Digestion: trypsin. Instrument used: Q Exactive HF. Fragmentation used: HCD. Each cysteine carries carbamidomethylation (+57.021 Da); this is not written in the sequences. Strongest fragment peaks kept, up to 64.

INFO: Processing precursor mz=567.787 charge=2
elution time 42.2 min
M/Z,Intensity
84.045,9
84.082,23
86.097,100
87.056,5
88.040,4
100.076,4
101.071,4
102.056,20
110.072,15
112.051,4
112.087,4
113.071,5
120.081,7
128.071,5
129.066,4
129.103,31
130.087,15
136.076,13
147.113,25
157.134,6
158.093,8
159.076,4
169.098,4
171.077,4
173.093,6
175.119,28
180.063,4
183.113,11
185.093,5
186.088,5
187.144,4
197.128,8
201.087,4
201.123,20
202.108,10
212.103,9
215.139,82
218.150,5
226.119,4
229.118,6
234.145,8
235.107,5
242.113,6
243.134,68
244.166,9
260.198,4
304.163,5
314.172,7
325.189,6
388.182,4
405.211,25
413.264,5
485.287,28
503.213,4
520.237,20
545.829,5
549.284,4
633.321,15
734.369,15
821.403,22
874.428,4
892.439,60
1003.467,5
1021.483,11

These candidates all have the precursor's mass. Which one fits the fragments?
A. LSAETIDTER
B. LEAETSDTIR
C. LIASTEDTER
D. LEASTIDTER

Choice D (LEASTIDTER).

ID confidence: very strong, 99%
Annotated peaks:
- imm(E-18), 84.045
- imm(L/I), 86.097
- imm(D), 88.040
- imm(E), 102.056
- imm(R-17), 112.087
- y1-17, 158.093
- internal-AS, 159.076
- internal-EA-28, 173.093
- y1, 175.119
- internal-EA, 201.087
- internal-ID-28, 201.123
- a2, 215.139
- internal-ID, 229.118
- b2, 243.134
- y2, 304.163
- b3, 314.172
- y3-17, 388.182
- y3, 405.211
- y4-17, 503.213
- y4, 520.237
- y5, 633.321
- y6, 734.369
- y7, 821.403
- y8-18, 874.428
- y8, 892.439
- y9-18, 1003.467
- y9, 1021.483